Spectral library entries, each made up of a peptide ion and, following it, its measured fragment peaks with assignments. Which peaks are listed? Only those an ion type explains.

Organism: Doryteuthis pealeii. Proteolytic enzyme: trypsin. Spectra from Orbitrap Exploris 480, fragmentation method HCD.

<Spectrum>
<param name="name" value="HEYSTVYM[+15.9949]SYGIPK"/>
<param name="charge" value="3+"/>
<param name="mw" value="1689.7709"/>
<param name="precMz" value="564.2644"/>
<mz_array>974.4649 910.4655 880.3822 862.3710 852.3862 811.4025 747.4034 717.3205 699.3098 689.3255 664.3671 618.2537 600.2421 590.2607 577.3352 517.2034 499.1936 455.1592 430.1724 414.2714 412.1618 398.1382 380.1271 357.2493 311.1060 308.1242 267.1089 251.1026 249.0983 244.1657 239.1141 235.0748 226.1552 223.1079 221.0920</mz_array>
<intensity_array>6 8 10 3 3 10 8 29 22 8 20 18 32 3 6 6 8 7 18 8 15 6 4 3 4 13 38 5 7 100 9 5 16 7 4</intensity_array>
<assignment>"y8" "y8-CH4SO" "b7" "b7-H2O" "a7" "y7" "y7-CH4SO" "b6" "b6-H2O" "a6" "y6" "b5" "b5-H2O" "a5" "y5" "b4" "b4-H2O" "internal M[+15.9949]SYG" "b3" "y4" "b3-H2O" "internal YM[+15.9949]S" "internal YM[+15.9949]S-H2O" "y3" "internal YM[+15.9949]" "internal SYG" "b2" "internal YS" "b2-H2O" "y2" "a2" "internal M[+15.9949]S" "y2-H2O" "internal YS-CO" "internal YG"</assignment>
</Spectrum>
ID confidence: 0.99